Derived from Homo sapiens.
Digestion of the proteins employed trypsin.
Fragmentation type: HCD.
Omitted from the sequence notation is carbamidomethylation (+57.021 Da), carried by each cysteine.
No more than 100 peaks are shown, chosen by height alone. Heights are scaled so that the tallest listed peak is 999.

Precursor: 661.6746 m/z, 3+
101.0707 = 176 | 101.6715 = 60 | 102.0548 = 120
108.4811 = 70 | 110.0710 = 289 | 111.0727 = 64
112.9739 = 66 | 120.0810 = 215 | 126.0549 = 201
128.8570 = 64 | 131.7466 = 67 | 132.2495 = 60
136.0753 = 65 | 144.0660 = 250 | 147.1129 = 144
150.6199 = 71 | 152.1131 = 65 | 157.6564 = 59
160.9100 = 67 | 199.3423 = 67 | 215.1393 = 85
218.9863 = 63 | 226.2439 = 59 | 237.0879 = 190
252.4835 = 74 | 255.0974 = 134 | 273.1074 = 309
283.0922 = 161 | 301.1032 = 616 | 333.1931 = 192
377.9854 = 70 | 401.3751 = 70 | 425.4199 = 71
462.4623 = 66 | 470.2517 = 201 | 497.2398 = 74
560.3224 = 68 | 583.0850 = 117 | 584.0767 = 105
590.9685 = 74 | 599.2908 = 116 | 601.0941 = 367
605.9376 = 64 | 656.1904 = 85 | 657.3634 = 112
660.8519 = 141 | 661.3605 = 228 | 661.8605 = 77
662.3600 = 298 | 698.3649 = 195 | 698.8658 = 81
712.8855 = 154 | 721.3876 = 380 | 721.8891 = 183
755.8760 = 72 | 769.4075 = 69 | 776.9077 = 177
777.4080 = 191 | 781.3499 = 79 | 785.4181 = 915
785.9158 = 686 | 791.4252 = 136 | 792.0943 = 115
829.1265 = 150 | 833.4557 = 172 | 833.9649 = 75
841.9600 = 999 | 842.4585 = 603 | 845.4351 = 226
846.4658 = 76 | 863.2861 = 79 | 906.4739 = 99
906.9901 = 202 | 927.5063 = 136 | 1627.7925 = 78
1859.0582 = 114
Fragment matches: y1 (147.1129), y2 (333.1931), y3 (470.2517), y4 (599.2908), y5 (698.3649), y6 (845.4351), y10++ (657.3634), y11++ (721.3876), y12++ (785.4181), y13++ (841.9600), y14++ (906.4739), b2 (301.1032), y11-NH3++ (712.8855), y12-NH3++ (776.9077), y13-NH3++ (833.4557), b2-H2O (283.0922), a1 (144.0660), a2 (273.1074), imm(Q) (101.0707), imm(E) (102.0548), imm(H) (110.0710), imm(F) (120.0810), imm(H) isotope (111.0727), y11++ isotope (721.8891), y12-NH3++ isotope (777.4080), y12++ isotope (785.9158), y13-NH3++ isotope (833.9649), y13++ isotope (842.4585)
Peptide call: [+42.0106]-EEIQQRLAQFVEHWK
Confidence in the match: near certain
Chemical formula: C90H135N25O26 | Theoretical neutral mass: 1982.0010 Da | Precursor error: +0.5 ppm | Matched intensity: 62% | Bonds covered: 11 of 14 | Protein: Spectrin alpha chain, non-erythrocytic 1 (SPTAN1, Q13813) | Position in protein: 1839-1853